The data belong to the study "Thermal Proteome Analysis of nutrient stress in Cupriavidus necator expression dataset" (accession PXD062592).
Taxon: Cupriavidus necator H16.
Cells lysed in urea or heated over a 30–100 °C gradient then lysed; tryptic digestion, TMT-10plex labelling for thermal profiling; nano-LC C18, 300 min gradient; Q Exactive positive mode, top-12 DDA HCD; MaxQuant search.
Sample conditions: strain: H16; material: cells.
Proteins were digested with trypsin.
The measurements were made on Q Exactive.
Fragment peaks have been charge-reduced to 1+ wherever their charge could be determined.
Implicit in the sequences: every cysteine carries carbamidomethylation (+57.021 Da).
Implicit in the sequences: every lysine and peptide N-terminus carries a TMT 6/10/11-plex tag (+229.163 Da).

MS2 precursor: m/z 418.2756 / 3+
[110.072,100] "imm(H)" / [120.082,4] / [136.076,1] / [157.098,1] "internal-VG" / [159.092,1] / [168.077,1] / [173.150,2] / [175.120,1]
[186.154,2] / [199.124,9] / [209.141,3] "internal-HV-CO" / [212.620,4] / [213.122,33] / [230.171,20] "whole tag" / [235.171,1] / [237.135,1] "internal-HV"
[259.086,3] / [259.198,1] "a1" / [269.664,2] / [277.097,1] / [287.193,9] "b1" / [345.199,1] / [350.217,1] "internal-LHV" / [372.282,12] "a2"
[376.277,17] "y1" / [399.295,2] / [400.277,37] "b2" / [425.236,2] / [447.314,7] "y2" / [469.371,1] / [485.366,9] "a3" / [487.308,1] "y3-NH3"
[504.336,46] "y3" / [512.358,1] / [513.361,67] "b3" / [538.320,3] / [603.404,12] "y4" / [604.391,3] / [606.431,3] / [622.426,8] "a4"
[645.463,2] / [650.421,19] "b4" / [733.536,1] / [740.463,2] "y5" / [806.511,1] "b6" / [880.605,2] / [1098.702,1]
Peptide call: GILHVGAK
Match confidence: 0.99
Modified residues: only the fixed ones
Chemical formula: C52[13C]8H103N13[15N]2O13
Bond coverage: 7 of 7
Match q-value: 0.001
From protein: Chaperone protein DnaK (dnaK, Q0K757)
Residues: 483-490
Species: Cupriavidus necator
Precursor neutral mass: 1251.805 Da
Termini: one end was not made by the enzyme